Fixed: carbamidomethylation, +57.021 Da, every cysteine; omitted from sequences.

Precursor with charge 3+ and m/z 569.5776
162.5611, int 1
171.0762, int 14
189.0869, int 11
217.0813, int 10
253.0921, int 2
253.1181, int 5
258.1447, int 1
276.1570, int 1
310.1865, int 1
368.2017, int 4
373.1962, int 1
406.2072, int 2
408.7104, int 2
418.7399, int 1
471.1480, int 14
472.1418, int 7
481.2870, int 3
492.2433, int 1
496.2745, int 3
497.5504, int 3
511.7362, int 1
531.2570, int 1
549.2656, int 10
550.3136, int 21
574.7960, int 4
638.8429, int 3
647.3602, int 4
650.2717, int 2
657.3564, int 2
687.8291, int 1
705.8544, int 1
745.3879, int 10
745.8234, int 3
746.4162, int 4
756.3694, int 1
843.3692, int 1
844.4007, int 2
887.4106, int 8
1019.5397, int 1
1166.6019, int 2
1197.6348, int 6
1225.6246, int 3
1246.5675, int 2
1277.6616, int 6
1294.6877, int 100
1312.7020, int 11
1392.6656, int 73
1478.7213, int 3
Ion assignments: 276.1570 [y2 +EK], 843.3692 [y7], 745.8234 [y12++], 497.5504 [y12+++], 217.0813 [b2 +TD], 258.1447 [y2-H2O], 492.2433 [y4-H3PO4], 549.2656 [y5-H3PO4], 745.3879 [y7-H3PO4], 373.1962 [y7-H3PO4++], 1392.6656 [y12-H3PO4], 1019.5397 [b10-H3PO4], 189.0869 [a2], 368.2017 [int PNR], 481.2870 [int PNRL]
Best match: TDPNRLS(+79.97)PVGS(+79.97)FEK
Conf.: 90%
Molecular formula: C67H109N19O29P2
Calculated mass: 1705.7114 Da
Bond coverage: 3 of 13
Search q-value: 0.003
Residues whose order the peaks leave open: T1-D2, P3-S7, P8-F12, E13-K14

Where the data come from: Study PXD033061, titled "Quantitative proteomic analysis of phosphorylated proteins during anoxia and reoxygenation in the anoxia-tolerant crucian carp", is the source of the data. The sample derives from Carassius carassius. The sample: material: brain; extract: phosphopeptides (TiO2 enrichment). Digested with trypsin. Mass spectrometer used: Q Exactive.